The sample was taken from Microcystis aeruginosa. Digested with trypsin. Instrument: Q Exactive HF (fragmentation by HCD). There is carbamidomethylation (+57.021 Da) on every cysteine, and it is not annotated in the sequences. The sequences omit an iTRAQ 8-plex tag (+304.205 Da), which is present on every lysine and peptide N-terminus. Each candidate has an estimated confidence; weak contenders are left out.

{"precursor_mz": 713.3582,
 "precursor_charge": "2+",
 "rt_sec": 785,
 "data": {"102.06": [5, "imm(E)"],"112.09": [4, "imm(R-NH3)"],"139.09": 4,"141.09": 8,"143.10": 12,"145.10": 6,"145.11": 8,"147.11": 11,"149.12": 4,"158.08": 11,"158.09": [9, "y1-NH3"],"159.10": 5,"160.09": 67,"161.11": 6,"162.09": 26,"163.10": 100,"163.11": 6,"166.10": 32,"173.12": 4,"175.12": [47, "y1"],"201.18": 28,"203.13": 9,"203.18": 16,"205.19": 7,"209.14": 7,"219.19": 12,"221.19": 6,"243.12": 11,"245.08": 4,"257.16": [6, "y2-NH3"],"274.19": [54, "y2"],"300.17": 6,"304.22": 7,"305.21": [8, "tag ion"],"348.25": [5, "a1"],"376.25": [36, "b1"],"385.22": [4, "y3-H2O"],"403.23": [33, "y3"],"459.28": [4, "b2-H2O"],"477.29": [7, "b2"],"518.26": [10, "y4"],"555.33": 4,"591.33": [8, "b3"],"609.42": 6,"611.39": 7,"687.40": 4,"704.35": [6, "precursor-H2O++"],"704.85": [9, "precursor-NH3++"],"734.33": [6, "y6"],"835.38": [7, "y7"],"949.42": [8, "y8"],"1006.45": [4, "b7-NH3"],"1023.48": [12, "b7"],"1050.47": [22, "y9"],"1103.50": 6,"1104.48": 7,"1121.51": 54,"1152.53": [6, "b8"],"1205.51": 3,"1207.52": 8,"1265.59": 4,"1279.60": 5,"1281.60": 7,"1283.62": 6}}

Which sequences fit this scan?
#1 ATNTSEDEVR - almost certain, 99%